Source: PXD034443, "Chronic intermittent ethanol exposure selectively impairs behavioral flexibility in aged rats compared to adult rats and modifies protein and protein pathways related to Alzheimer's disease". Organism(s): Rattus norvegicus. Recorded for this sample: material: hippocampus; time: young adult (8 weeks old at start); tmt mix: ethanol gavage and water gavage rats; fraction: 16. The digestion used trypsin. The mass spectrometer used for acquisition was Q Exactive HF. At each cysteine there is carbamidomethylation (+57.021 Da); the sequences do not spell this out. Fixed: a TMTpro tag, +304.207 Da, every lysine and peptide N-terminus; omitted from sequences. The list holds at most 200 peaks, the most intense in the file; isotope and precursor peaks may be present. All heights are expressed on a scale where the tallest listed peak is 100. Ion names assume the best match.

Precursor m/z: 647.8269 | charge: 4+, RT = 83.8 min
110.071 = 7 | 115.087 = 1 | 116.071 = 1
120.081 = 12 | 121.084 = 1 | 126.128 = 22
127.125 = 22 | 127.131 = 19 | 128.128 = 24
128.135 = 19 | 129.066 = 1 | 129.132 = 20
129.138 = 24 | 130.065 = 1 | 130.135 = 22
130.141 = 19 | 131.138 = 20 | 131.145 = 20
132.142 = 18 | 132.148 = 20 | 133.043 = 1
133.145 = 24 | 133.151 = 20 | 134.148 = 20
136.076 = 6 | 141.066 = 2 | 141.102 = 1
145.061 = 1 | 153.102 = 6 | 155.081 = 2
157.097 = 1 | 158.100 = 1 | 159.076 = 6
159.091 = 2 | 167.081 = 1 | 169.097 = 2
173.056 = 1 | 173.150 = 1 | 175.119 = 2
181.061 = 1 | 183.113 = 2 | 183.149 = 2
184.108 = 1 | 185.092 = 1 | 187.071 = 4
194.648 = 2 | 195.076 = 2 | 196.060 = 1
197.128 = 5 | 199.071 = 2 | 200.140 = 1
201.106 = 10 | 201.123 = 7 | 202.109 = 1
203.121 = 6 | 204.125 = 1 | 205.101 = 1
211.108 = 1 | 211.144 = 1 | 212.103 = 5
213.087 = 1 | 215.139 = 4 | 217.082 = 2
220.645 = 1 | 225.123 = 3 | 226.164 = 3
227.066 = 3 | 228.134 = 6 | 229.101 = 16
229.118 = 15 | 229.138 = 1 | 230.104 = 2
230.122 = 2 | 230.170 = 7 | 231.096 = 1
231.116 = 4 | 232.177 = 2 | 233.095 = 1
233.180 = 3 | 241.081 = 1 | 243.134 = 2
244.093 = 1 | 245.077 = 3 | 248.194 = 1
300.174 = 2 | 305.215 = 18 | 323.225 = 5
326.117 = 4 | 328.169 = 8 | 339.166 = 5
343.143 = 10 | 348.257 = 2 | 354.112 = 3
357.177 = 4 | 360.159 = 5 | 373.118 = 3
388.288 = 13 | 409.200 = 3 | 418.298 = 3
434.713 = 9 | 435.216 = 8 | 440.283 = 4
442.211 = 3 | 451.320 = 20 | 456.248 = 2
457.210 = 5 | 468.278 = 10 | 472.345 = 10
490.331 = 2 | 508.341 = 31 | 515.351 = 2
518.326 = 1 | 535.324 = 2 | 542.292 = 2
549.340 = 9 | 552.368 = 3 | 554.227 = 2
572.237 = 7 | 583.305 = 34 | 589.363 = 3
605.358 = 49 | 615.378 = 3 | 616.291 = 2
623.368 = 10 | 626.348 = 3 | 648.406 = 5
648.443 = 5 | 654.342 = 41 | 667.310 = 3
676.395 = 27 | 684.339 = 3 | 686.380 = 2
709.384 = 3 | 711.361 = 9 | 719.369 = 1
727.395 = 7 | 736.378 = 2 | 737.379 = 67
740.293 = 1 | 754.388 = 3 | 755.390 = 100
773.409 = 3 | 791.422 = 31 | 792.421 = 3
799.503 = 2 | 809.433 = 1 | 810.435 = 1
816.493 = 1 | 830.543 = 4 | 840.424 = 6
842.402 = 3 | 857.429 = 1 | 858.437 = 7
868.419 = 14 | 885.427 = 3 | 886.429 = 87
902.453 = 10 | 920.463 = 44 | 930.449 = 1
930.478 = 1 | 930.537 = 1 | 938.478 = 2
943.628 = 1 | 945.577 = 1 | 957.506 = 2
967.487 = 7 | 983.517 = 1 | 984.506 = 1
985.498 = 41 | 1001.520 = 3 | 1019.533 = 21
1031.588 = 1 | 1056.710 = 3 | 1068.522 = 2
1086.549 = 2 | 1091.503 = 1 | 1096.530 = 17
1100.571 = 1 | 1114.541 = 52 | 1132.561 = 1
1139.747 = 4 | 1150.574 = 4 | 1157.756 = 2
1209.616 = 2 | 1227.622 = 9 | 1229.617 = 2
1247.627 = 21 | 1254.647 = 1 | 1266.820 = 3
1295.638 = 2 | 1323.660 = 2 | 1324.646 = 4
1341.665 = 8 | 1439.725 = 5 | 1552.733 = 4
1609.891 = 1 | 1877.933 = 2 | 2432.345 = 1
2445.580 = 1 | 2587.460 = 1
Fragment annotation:
* 126.128 = tag reporter
* 127.125 = tag reporter
* 127.131 = tag reporter
* 128.128 = tag reporter
* 128.135 = tag reporter
* 129.132 = tag reporter
* 129.138 = tag reporter
* 130.135 = tag reporter
* 130.141 = tag reporter
* 131.138 = tag reporter
* 131.145 = tag reporter
* 132.142 = tag reporter
* 132.148 = tag reporter
* 133.145 = tag reporter
* 133.151 = tag reporter
* 134.148 = tag reporter
* 136.076 = immonium Y
* 159.076 = internal-DA-28
* 184.108 = internal-NP-28
* 187.071 = internal-DA
* 200.140 = internal-IN-28
* 201.106 = internal-PM-28
* 201.123 = internal-VE-28
* 202.109 = internal-PM-28 isotope
* 203.121 = internal-MV-28
* 204.125 = internal-MV-28 isotope
* 205.101 = internal-TM-28
* 211.108 = internal-VE-18
* 212.103 = internal-NP
* 215.139 = internal-EI-28
* 217.082 = internal-ED-28
* 225.123 = internal-EI-18
* 226.164 = y1^2
* 227.066 = internal-ED-18
* 228.134 = internal-IN
* 229.101 = internal-PM
* 229.118 = internal-VE
* 229.138 = internal-IN isotope
* 230.104 = internal-PM isotope
* 230.122 = internal-VE isotope
* 231.116 = internal-MV
* 233.095 = internal-TM
* 243.134 = internal-EI
* 245.077 = internal-ED
* 305.215 = cleaved tag
* 328.169 = internal-PMV
* 339.166 = internal-EIN-18
* 343.143 = internal-NPM
* 357.177 = internal-EIN
* 360.159 = internal-MVE
* 440.283 = a1
* 442.211 = internal-NPMV
* 451.320 = y1
* 456.248 = internal-VEIN
* 457.210 = internal-PMVE
* 468.278 = b1
* 490.331 = y2-18
* 508.341 = y2
* 572.237 = internal-PMVED
* 583.305 = b2
* 605.358 = y3
* 626.348 = a3
* 654.342 = b3
* 676.395 = y4
* 727.395 = a4
* 737.379 = b4-18
* 755.390 = b4
* 773.409 = y5-18
* 791.422 = y5
* 792.421 = y5 isotope
* 858.437 = a5
* 868.419 = b5-18
* 886.429 = b5
* 902.453 = y6-18
* 920.463 = y6
* 957.506 = a6
* 967.487 = b6-18
* 985.498 = b6
* 1001.520 = y7-18
* 1019.533 = y7
* 1086.549 = a7
* 1096.530 = b7-18
* 1114.541 = b7
* 1132.561 = y8-18
* 1150.574 = y8
* 1209.616 = b8-18
* 1227.622 = b8
* 1229.617 = y9-18
* 1247.627 = y9
* 1323.660 = b9-18
* 1324.646 = b9-17
* 1341.665 = b9
* 1552.733 = b11-17
Proposed peptide: YDATMVEINPMVEDAD[Dehydrated]GK (confidence 90%)
Modifications: dehydration on D16; Calculated mass: 2587.2795 Da; Precursor error: -0.4 ppm; Bond coverage: 17 of 17; Measured neutral mass: 2587.278 Da